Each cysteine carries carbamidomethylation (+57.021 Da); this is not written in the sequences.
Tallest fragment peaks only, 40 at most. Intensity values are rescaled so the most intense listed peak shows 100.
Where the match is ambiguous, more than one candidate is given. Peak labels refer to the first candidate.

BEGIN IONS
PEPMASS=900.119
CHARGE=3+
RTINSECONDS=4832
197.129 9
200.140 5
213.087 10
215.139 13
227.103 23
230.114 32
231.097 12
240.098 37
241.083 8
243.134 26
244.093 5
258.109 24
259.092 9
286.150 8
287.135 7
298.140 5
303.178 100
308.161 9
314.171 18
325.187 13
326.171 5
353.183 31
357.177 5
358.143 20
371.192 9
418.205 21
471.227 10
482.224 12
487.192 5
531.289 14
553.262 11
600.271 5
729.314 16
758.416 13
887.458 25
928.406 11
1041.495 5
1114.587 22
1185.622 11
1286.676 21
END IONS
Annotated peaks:
303.178  y2
418.205  y3
531.289  y4
758.416  y6
887.458  y7
1114.587  y9
1185.622  y10
1286.676  y11
258.109  b2
371.192  b3
928.406  b8
1041.495  b9
286.150  y2-NH3
240.098  b2-H2O
241.083  b2-NH3
353.183  b3-H2O
482.224  b4-H2O
553.262  b5-H2O
230.114  a2
197.129  internal-IT-H2O
215.139  internal-IT
227.103  internal-PE
231.097  internal-EE-CO
243.134  internal-LE
244.093  internal-EN
259.092  internal-EE
287.135  internal-TAN
298.140  internal-EAP
314.171  internal-LEA
357.177  internal-NIE
358.143  internal-PEM
471.227  internal-PEMI
600.271  internal-PEMIE
729.314  internal-PEMIEE
ID: EQLEAPEMIEEITANIENIIDQR
Assignment confidence: 0.99
Formula: C114H188N30O43S
Explained intensity: 93%
Cleavages seen: 12 of 22
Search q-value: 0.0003
Precursor neutral mass: 2697.335 Da
Order not shown by the fragments: E1-Q2, E4-M8, E10-I12, N15-I16, N18-I19, Q22-R23

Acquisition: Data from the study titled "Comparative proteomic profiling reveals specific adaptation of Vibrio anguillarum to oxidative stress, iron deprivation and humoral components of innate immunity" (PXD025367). In terms of species, the sample is from Vibrio anguillarum. Enzymatic digestion was performed using trypsin. Instrument: Q Exactive; fragmentation: HCD.